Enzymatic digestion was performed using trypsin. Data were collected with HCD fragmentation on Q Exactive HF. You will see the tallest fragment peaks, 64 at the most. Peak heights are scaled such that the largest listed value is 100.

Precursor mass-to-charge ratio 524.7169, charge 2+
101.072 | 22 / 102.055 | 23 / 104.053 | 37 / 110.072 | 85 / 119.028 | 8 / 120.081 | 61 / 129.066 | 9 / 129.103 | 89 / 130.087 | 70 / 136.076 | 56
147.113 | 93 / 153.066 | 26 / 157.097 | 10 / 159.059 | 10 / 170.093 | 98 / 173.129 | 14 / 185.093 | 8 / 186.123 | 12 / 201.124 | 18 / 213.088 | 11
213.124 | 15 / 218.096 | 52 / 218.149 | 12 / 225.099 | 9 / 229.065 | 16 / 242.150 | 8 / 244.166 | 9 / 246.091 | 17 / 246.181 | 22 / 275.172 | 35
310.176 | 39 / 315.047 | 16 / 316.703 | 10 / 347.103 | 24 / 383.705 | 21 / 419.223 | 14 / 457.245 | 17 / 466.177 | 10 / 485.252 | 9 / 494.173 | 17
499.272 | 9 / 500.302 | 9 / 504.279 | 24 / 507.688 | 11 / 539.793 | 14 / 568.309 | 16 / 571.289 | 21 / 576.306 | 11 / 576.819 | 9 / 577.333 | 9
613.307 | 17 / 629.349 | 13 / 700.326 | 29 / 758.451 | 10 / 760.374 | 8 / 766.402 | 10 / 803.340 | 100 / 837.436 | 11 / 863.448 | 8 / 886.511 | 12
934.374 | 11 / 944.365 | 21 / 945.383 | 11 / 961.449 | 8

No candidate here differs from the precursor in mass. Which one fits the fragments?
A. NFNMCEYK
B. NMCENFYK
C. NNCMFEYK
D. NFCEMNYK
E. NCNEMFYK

Choose B, NMCENFYK. b and y ions with a match: 3 for A, 8 for B, 3 for C, 4 for D and 4 for E.

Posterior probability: 99%
Fragment assignments: 803.340 y6; 147.113 y1; 129.103 y1-H2O; 130.087 y1-NH3; 120.081 immonium F; 136.076 immonium Y; 218.096 a2; 310.176 y2; 104.053 immonium M; 700.326 y5; 347.103 int(CEN); 102.055 immonium E; 571.289 y4; 457.245 y3; 494.173 int(CENF); 246.091 b2; 229.065 b2-NH3; 934.374 y7